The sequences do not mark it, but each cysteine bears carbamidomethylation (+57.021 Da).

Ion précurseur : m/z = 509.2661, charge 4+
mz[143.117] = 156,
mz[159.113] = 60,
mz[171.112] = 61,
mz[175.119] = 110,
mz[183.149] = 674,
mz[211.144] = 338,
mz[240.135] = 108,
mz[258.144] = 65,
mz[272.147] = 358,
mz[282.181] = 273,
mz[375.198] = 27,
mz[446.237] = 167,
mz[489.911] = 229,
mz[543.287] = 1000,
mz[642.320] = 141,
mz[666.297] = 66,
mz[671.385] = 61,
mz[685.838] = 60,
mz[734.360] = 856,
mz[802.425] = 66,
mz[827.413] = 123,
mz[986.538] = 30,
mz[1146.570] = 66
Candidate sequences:
1. PLAVSVPSHCALMKPAAER [90%]
Mods: only the fixed ones; Formula: C88H148N26O25S2; Theoretical neutral mass: 2033.0550 Da; Bonds covered: 14 of 18; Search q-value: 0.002; From protein: Malonyl CoA-acyl carrier protein transacylase (fabD, Q88LL7); Organism: Pseudomonas putida; Order not fixed by the main ion series: P1-L2, S5-V6, A11-L12, A17-E18
Explained peaks:
y1	175.119
y3	375.198
y4	446.237
y5	543.287
y5²⁺	272.147
y6	671.385
y7	802.425
y9	986.538
y10	1146.570
y11²⁺	642.320
y12²⁺	685.838
y13²⁺	734.360
y13³⁺	489.911
y15²⁺	827.413
b2	211.144
b3	282.181
a2	183.149
internal AV-CO	143.117
internal AV	171.112
internal PAA	240.135
internal AVS	258.144

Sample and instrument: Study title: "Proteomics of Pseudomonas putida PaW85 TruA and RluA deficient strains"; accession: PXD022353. organism=Pseudomonas putida KT2440. Conditions of this sample: strain: PaW85 (KT2440 isogenic); material: whole cells; genotype: wild type; medium: M9 glucose + casamino acids; time: mid-log phase. Peptides were produced with trypsin as the protease. The measurements were made on LTQ Orbitrap XL.